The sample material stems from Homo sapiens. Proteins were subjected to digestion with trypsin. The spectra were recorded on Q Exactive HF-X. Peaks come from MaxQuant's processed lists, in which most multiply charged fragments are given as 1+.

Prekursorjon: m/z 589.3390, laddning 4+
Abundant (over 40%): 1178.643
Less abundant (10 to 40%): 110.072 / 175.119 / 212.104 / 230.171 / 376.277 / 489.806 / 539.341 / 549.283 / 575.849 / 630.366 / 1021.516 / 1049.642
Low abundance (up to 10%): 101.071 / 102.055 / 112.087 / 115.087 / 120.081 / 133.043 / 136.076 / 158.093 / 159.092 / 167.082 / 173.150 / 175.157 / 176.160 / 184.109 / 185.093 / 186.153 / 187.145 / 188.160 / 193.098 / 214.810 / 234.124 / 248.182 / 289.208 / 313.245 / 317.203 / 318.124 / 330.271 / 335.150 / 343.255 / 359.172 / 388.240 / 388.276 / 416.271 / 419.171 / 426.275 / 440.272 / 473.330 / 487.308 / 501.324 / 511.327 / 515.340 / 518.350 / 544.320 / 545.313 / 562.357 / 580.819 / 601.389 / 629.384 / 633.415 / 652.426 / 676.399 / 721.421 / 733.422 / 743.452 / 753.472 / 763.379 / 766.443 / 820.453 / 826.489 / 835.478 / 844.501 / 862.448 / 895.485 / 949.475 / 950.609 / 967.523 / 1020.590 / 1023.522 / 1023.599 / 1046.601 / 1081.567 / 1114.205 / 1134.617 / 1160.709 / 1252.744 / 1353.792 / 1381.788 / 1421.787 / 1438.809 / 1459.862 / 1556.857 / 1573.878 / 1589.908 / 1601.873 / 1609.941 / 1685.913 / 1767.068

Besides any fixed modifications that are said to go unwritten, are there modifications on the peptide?
Yes. Modification(s): a TMT 6/10/11-plex tag on the N-terminus, a TMT 6/10/11-plex tag on K7 and a TMT 6/10/11-plex tag on K14.

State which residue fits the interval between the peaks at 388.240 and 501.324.
Between the peaks lies a gap of 113.084, matching leucine or isoleucine (L/I), for which the residue mass is 113.084.

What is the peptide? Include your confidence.
(+229.16)-SALQHEK(+229.16)EGYTIYK(+229.16)
Est. probability: 0.99

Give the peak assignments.
y1+: 376.277
y2+: 539.341
y3+: 652.426
y4+: 753.472
y8+: 1459.862
b1+: 317.203
b2+: 388.240
b3+: 501.324
b4+: 629.384
b5+: 766.443
b6+: 895.485
b7+: 1252.744
b8+: 1381.788
b9+: 1438.809
b10+: 1601.873
b9-NH3+: 1421.787
a1+: 289.208
a3+: 473.330
a4+: 601.389
a8+: 1353.792
a10+: 1573.878
Imm-Q: 101.071
Imm-E: 102.055
Imm-H: 110.072
Imm-Y: 136.076
whole tag: 230.171

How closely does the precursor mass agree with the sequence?
The expected m/z is 589.3385, making the error +0.8 ppm.

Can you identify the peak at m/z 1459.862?
Peak m/z 1459.862 -> y8+: the last 8 residues (KEGYTIYK), charge 1+.

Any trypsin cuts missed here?
1 skipped, after K7.